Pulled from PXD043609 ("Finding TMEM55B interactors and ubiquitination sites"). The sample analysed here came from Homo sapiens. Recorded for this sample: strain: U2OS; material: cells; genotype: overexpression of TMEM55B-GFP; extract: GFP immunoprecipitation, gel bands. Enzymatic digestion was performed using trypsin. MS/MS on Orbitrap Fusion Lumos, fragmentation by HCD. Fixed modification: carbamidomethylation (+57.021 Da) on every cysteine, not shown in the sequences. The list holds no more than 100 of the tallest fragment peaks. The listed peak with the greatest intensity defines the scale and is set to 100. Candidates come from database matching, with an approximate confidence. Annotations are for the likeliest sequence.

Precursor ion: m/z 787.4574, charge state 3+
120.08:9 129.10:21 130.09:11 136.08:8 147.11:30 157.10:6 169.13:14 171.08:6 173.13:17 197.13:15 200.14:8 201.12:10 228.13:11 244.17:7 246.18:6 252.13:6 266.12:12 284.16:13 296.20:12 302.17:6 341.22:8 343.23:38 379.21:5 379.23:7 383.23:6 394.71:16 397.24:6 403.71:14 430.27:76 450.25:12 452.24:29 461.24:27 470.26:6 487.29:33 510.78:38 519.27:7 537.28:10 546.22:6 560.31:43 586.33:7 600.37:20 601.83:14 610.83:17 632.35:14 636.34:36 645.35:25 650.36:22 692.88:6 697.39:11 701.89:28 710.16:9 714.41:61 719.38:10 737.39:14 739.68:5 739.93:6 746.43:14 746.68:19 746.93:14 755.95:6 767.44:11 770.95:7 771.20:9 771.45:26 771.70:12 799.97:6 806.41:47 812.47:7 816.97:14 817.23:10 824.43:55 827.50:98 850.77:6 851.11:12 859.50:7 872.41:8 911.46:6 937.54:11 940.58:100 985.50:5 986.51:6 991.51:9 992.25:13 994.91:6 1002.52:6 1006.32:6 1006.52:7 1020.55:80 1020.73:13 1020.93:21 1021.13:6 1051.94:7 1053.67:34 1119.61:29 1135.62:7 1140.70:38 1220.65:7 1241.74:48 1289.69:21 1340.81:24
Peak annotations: 147.11 -> y1; 246.18 -> y2; 343.23 -> y3; 430.27 -> y4; 487.29 -> y5; 600.37 -> y6; 714.41 -> y7; 827.50 -> y8; 940.58 -> y9; 1053.67 -> y10; 1140.70 -> y11; 1241.74 -> y12; 1340.81 -> y13; 266.12 -> b2; 379.21 -> b3; 450.25 -> b4; 537.28 -> b5; 650.36 -> b6; 737.39 -> b7; 824.43 -> b8; 461.24 -> b9++; 1020.55 -> b10; 510.78 -> b10++; 1119.61 -> b11; 560.31 -> b11++; 610.83 -> b12++; 767.44 -> b15++; 937.54 -> b18++; 129.10 -> y1-H2O; 130.09 -> y1-NH3; 470.26 -> y5-NH3; 697.39 -> y7-NH3; 519.27 -> b5-H2O; 632.35 -> b6-H2O; 719.38 -> b7-H2O; 806.41 -> b8-H2O; 403.71 -> b8-H2O++; 452.24 -> b9-H2O++; 601.83 -> b12-H2O++; 1289.69 -> b13-H2O; 645.35 -> b13-H2O++; 701.89 -> b14-H2O++; 169.13 -> int. PV-CO; 173.13 -> int. SI-CO; 197.13 -> int. PV; 200.14 -> int. IN-CO; 201.12 -> int. SI; 228.13 -> int. IN; 284.16 -> int. SPV; 296.20 -> int. PVV; 302.17 -> int. TSL; 341.22 -> int. LIN; 383.23 -> int. SPVV; 397.24 -> int. PVVT
Best candidate: HQLASISSPVVTSLLINLGSPVK
Certainty: very strong
Lower-ranked matches: -
Modifications: none
Precursor mass error: +1.2 ppm
Bonds covered: 21 of 22
Observed mass: 2359.350 Da